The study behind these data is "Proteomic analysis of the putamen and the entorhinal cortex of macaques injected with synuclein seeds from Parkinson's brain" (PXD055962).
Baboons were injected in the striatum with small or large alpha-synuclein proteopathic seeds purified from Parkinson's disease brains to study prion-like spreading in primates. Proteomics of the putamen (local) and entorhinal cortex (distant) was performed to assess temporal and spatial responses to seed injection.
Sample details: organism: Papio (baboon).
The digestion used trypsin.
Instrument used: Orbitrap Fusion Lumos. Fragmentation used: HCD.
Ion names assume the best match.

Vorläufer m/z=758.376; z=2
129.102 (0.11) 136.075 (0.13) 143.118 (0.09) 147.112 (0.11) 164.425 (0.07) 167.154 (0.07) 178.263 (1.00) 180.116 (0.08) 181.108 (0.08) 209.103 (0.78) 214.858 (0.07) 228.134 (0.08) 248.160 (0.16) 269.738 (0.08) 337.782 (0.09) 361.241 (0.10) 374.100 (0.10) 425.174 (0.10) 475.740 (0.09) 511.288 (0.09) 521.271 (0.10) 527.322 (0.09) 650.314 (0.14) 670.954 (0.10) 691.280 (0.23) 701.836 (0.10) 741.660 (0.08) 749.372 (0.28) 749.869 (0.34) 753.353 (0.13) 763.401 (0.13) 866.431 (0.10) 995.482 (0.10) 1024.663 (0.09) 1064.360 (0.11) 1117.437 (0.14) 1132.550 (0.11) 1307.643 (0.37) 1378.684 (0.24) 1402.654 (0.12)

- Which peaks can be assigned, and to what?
  129.102 (y1-H2O) | 147.112 (y1) | 181.108 (a2) | 209.103 (b2) | 228.134 (NL internal) | 248.160 (y2) | 361.241 (y3) | 425.174 (b4) | 521.271 (y4) | 650.314 (y5) | 749.372 (parent-H2O^2) | 749.869 (parent-NH3^2) | 753.353 (b7) | 763.401 (y6) | 866.431 (b8) | 995.482 (b9) | 1307.643 (y11) | 1378.684 (y12)

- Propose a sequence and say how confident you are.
  HATDTNLIEC[Carbamidomethyl]LTK [0.99]

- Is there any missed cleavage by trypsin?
  Count: 0.